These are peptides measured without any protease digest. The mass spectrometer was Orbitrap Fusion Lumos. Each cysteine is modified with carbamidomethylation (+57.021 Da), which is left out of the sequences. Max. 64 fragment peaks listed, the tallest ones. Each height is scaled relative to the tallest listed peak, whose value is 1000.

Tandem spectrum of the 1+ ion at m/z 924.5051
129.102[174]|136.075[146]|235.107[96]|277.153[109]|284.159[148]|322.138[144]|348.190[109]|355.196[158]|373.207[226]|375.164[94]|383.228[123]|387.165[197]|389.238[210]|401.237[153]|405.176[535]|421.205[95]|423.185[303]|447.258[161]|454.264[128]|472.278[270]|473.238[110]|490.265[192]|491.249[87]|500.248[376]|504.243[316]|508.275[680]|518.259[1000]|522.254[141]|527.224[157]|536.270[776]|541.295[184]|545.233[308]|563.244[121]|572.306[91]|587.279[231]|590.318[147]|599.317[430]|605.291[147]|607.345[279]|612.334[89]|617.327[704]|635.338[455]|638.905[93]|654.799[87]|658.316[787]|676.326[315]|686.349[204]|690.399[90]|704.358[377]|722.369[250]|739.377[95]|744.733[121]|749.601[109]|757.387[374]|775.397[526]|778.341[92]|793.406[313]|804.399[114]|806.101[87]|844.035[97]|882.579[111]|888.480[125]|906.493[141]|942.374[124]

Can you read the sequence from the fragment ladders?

For precursor m/z 924.5051 and charge 1+: neutral mass 923.498 Da.

In the b series, reading runs from the N-terminus and begins at a proton (1.007):
b2 235.107: +234.100 = a gap that fits A + Y, or F + S, or H + P (order open)
b3 322.138: +87.031 = S
b4 423.185: +101.047 = T
b5 536.270: +113.085 = L/I
b6 635.338: +99.068 = V
b7 722.369: +87.031 = S
b8 793.406: +71.037 = A
From the last b ion up to MH+ less water: 113.09 = L/I

These steps get as far as [gap 234.100]STLVSAL, leaving the gaps open. Any L could be I.

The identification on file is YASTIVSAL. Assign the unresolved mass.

234.100: YA, 234.100 by calculation
Its calculated mass is 923.496 Da, and the precursor gives 923.498.

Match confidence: confident, 99%
Peak assignments: 136.075: imm. Y, 235.107: b2, 322.138: b3, 373.207: int. ASTI, 389.238: y4, 401.237: int. STIV, 405.176: b4-H2O, 423.185: b4, 508.275: a5, 518.259: b5-H2O, 536.270: b5, 607.345: a6, 617.327: b6-H2O, 635.338: b6, 690.399: y7, 704.358: b7-H2O, 722.369: b7, 775.397: b8-H2O, 793.406: b8, 906.493: prec-H2O